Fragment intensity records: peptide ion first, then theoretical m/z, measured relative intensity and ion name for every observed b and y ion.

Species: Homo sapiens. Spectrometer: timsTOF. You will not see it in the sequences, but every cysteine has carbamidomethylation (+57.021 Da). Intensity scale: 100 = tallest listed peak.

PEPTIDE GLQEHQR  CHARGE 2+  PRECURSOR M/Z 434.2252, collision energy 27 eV
303.178 21 y2
428.214 19 b4
440.236 29 y3
565.273 26 b5
569.279 19 y4
697.338 100 y5

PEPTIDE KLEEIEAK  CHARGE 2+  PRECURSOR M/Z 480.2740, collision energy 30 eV
347.193 57 y3
460.277 51 y4
500.271 27 b4
589.319 26 y5
613.356 35 b5
718.362 63 y6
742.398 80 b6
813.435 57 b7
831.446 100 y7

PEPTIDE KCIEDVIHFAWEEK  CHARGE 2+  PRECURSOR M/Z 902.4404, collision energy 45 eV
276.155 19 y2
289.133 67 b2
405.198 71 y3
591.277 35 y4
646.286 31 b5
662.314 52 y5
745.355 100 b6
809.383 48 y6
858.439 53 b7
946.442 67 y7
995.498 36 b8
1059.526 8 y8
1142.566 48 b9
1158.594 27 y9
1528.725 30 b12